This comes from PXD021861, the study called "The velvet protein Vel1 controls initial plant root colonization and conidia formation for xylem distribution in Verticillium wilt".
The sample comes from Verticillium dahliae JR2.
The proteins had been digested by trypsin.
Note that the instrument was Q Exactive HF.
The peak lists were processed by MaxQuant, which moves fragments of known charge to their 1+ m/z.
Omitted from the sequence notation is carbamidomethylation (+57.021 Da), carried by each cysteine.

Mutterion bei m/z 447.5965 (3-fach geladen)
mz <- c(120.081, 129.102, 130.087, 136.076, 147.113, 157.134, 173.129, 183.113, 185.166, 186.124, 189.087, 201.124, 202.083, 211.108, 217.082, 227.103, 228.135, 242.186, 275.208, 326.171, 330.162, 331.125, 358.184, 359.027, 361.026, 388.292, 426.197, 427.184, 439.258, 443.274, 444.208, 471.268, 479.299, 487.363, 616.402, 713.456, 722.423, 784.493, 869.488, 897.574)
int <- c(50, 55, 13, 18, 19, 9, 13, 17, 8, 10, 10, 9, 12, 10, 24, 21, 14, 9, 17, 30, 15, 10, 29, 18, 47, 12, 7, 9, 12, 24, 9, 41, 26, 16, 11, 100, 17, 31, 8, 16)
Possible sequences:
1) LNSELAPEVLKK - 0.99
Modified residues: none; Formula: C60H105N15O19; Monoisotopic mass: 1339.7711 Da; Mass error: -2.6 ppm; Share of listed intensity explained: 47%; Protein's organism: Verticillium dahliae; Observed mass: 1339.768 Da; Order taken from the database: L1-N2, S3-E4
Explained peaks: y1-H2O = 129.102, y1-NH3 = 130.087, y1 = 147.113, b2-NH3 = 211.108, b2 = 228.135, y2 = 275.208, internal-PEV = 326.171, internal-NSE = 331.125, y3 = 388.292, b4-H2O = 426.197, b4-NH3 = 427.184, internal-PEVL = 439.258, b4 = 444.208, y4 = 487.363, y5 = 616.402, y6 = 713.456, y7 = 784.493, y8 = 897.574